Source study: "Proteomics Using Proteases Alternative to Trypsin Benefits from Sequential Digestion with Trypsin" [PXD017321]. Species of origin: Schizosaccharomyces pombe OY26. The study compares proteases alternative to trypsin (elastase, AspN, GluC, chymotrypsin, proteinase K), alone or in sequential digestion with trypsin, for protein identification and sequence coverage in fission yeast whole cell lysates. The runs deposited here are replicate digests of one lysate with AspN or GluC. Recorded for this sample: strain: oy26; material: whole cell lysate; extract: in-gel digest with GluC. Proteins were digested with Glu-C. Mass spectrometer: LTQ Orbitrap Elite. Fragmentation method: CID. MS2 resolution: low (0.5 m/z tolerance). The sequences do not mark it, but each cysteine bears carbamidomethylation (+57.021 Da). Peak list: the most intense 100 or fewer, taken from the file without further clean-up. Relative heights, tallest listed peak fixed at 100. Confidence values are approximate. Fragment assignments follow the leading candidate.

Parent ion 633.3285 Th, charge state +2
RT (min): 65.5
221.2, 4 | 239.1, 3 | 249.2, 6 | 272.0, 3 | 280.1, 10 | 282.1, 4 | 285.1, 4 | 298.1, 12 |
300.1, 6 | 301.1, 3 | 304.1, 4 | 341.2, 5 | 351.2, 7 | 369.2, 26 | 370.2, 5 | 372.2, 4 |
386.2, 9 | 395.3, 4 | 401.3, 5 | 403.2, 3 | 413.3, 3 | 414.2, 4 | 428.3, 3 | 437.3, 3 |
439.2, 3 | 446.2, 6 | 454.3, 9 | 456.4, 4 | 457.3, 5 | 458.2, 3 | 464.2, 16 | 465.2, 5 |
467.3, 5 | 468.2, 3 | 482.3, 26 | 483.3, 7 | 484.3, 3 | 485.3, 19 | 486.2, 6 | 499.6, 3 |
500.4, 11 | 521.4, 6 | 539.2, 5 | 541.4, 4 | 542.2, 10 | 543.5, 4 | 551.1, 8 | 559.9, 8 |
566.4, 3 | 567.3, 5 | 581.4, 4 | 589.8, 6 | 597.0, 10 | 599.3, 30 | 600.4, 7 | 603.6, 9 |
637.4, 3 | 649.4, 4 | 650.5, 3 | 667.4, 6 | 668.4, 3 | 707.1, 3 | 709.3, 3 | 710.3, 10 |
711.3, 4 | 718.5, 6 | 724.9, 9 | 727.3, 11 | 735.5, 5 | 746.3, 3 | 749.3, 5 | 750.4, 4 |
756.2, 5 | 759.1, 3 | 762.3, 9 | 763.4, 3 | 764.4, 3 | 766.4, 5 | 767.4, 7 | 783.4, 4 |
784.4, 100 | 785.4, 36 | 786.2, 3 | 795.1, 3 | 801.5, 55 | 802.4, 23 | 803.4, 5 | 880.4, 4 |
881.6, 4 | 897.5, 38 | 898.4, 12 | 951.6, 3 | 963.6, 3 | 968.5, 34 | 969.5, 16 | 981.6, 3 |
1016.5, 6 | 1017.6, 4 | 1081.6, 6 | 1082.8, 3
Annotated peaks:
mz,ion
285.1,y2
386.2,y3
485.3,y4
542.2,y5
599.3,y6
727.3,y7
784.4,y8
897.5,y9
968.5,y10
1081.6,y11
298.1,b3
369.2,b4
482.3,b5
539.2,b6
667.4,b7
981.6,b11
559.9,b12 2+
709.3,y7-H2O
710.3,y7-NH3
766.4,y8-H2O
767.4,y8-NH3
280.1,b3-H2O
351.2,b4-H2O
464.2,b5-H2O
521.4,b6-H2O
649.4,b7-H2O
764.4,b9-NH3
963.6,b11-H2O
341.2,a4
454.3,a5
370.2,b4 iso1
465.2,b5-H2O iso1
483.3,b5 iso1
486.2,y4 iso1
600.4,y6 iso1
668.4,b7 iso1
711.3,y7-NH3 iso1
785.4,y8 iso1
898.4,y9 iso1
969.5,y10 iso1
1082.8,y11 iso1
Proposed sequence: SPIALGQGGVTHE (near certain, 99%)
Modified residues: none | Monoisotopic mass: 1264.6412 Da | Precursor mass error: +1.0 ppm | Intensity explained: 62% | Bond coverage: 11 of 12 | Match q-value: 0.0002 | Protein: Meiotically up-regulated protein C8C9.04 (SPAC8C9.04, O14273) | Residues: 329-341 | Species: Schizosaccharomyces pombe | Observed mass: 1264.642 Da | Order not fixed by the main ion series: S1-P2